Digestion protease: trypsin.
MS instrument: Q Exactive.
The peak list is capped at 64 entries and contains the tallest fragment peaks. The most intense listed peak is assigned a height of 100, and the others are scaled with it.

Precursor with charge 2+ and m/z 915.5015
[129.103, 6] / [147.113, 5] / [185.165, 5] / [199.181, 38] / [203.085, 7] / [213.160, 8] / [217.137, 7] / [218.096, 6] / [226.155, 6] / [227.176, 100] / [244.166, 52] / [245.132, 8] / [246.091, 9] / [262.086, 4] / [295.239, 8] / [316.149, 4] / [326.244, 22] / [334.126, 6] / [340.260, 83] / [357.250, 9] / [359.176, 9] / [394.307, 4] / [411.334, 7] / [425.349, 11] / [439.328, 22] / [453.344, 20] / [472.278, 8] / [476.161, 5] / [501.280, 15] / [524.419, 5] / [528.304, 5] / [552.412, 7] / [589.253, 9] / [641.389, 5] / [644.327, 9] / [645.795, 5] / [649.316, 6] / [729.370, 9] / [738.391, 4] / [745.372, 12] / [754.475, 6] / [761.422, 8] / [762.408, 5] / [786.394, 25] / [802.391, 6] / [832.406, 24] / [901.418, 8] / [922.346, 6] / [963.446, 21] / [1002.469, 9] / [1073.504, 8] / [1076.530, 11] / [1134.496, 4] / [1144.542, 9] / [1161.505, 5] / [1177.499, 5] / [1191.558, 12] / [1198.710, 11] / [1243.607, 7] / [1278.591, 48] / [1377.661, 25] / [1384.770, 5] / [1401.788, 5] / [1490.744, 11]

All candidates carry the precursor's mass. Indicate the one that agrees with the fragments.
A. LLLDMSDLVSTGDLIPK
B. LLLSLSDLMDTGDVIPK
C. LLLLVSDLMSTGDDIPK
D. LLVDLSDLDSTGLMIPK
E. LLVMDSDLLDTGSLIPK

(C)

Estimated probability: 99%
Annotated peaks: 129.103 (y1-H2O), 147.113 (y1), 185.165 (int LV-CO), 199.181 (a2), 213.160 (int LV), 217.137 (int LM-CO), 226.155 (y2-H2O), 227.176 (b2), 244.166 (y2), 245.132 (int LM), 316.149 (int SDL), 326.244 (int LLV), 340.260 (b3), 357.250 (y3), 425.349 (a4), 439.328 (int LLLV), 453.344 (b4), 472.278 (y4), 524.419 (a5), 552.412 (b5), 644.327 (y6), 745.372 (y7), 754.475 (b7), 832.406 (y8), 963.446 (y9), 1076.530 (y10), 1191.558 (y11), 1278.591 (y12), 1377.661 (y13), 1490.744 (y14)
Likely co-fragmented peptide: NMITGAAQM[Oxidation]DGAILVVAATDGPMPQTR (3+), giving 246.091 (b2), 359.176 (b3), 501.280 (y4), 729.370 (y6), 786.394 (y7), 901.418 (y8), 1002.469 (y9), 1073.504 (y10), 1144.542 (y11), 1177.499 (b12), 1243.607 (y12)